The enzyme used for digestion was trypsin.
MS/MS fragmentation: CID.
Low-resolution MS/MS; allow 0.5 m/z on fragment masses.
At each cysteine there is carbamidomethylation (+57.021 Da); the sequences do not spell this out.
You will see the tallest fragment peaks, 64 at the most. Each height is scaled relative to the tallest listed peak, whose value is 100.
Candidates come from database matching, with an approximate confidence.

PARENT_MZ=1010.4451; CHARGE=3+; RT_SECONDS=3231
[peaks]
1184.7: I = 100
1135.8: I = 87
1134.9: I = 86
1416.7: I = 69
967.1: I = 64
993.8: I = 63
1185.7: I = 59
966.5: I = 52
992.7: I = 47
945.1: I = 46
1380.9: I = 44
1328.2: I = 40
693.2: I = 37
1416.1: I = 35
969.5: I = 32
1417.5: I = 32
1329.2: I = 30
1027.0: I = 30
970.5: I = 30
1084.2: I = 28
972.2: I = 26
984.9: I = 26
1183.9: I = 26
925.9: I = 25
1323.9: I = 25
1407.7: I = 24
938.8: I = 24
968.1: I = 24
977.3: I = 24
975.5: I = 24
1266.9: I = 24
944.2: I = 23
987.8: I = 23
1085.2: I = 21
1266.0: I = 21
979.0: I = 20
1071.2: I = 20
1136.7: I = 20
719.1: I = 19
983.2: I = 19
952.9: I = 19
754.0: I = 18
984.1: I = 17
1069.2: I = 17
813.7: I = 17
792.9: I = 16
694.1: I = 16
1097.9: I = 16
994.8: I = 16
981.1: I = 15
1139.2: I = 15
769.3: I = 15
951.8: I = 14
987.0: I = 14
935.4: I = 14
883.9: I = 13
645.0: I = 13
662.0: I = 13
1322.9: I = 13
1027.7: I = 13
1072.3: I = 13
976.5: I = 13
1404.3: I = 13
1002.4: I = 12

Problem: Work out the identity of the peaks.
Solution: 925.9 [y(17)++]; 969.5 [y(18)++]; 977.3 [b(9)]; 981.1 [b(19)++]; 1027.0 [y(19)++]; 1134.9 [y(21)++]; 1184.7 [y(22)++]; 1266.0 [y(23)++]; 1380.9 [y(25)++]; 1416.1 [y(26)++]

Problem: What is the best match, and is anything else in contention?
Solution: VVADNYVTDDSGTGVVHCAPAFGEDDYR (high)

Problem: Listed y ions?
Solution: y17, y18, y19, y21, y22, y23, y25 and y26.

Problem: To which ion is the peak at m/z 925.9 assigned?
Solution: Peak m/z 925.9 -> y(17)++: the last 17 residues (GTGVVHCAPAFGEDDYR), charge 2+.

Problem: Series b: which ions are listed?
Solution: b9 and b19.